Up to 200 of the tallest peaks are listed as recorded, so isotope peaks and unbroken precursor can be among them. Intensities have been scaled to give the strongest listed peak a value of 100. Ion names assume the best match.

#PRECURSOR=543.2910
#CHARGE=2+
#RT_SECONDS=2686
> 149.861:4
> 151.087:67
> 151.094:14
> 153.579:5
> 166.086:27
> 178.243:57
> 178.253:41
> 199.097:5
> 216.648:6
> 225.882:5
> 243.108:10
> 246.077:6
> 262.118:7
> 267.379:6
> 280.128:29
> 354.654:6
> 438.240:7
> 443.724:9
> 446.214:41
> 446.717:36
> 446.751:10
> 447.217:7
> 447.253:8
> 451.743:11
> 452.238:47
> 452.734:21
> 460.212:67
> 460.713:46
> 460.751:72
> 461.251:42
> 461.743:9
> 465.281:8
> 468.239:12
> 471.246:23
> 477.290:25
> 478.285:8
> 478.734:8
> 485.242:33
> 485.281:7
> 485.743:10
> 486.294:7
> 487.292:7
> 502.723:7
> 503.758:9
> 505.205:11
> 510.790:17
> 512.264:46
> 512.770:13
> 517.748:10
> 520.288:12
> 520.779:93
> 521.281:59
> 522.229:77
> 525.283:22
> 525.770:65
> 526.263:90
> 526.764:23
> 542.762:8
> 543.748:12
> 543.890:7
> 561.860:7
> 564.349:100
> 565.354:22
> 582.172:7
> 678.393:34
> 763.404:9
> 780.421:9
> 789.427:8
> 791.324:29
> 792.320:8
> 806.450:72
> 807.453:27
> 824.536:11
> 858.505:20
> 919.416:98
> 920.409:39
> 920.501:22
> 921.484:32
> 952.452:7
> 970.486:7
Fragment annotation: y1 at 166.086 | y2 at 280.128 | y4 at 522.229 | b4 at 465.281 | b5 at 564.349 | b6 at 678.393 | b7 at 806.450 | b8 at 920.501 | b8++ at 460.751 | y2-H2O at 262.118 | y4-NH3 at 505.205 | b7-NH3 at 789.427 | b8-H2O++ at 451.743 | b8-NH3++ at 452.238 | b8++ M+1 at 461.251 | b5 M+1 at 565.354 | b7 M+1 at 807.453
Sequence: ITHIVNQNF
ID confidence: confident
PTMs: none; Chemical formula: C49H76N14O14; Calculated monoisotopic mass: 1084.5665 Da; Precursor error: +0.8 ppm; Share of listed intensity explained: 30%; Backbone bonds with an ion: 5 of 8; Species: Homo sapiens; Order not fixed by the main ion series: I1-I4

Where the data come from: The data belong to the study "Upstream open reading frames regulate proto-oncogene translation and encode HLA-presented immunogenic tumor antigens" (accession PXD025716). This one is from Homo sapiens. The sample: material: CD34-enriched hematopoietic progenitor cells from mobilized blood; clinical group: benign (no hematological malignancy); extract: HLA class I peptides (W6/32 immunoaffinity); method: nano-LC-MS/MS, Orbitrap Fusion Lumos, CID, positive. Note that the peptides were measured with no protease digestion. The data were collected using CID fragmentation.